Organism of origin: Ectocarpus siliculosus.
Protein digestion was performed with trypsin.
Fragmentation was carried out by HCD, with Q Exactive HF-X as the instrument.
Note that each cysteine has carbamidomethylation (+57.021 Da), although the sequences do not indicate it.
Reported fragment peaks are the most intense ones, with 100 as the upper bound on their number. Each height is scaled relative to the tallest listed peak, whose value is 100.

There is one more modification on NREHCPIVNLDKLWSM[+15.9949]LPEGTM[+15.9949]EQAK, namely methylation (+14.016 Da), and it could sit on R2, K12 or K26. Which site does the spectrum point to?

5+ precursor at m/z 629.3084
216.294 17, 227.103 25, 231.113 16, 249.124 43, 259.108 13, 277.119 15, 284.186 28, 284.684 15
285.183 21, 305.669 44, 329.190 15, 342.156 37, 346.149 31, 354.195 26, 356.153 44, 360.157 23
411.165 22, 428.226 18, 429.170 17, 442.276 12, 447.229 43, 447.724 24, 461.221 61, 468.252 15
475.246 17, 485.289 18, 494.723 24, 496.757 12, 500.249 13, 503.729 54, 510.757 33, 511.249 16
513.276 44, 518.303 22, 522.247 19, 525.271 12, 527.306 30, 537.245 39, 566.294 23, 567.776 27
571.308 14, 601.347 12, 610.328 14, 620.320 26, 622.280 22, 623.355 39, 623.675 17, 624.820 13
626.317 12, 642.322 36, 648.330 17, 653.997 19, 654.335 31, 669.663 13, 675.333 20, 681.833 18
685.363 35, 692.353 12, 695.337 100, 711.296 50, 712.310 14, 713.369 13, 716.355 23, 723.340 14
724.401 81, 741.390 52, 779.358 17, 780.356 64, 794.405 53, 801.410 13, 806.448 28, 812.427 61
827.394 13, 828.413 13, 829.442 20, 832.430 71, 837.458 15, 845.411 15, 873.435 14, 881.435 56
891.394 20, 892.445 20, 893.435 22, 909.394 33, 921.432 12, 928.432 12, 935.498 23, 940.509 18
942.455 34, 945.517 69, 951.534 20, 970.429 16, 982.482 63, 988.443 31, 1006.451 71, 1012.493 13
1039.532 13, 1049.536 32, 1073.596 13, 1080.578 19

b5++ at 356.153, b7++ at 461.221 and b5 at 711.296: consistent with R2, not with K12. Ion(s) b7++ at 461.221, y7 at 780.356 and y9 at 1006.451: match for R2, no match for K26. The residue carrying it is R2: NR[+14.0157]EHCPIVNLDKLWSM[+15.9949]LPEGTM[+15.9949]EQAK.

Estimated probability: 99%
Ion assignments: b5++ 356.15; b7++ 461.22; y4 475.25; y9-H2O++ 494.72; y9++ 503.73; b8++ 510.76; b9++ 567.78; y5 622.28; b15+++ 626.32; b16+++ 675.33; b11++ 681.83; b5 711.30; y7-CH4SO 716.36; y6 723.34; y7 780.36; y8-H2O 891.39; a7 893.44; y8 909.39; b7 921.43; y9-CH4SO 942.46; y9-H2O 988.44; y9 1006.45; b16++ 1012.49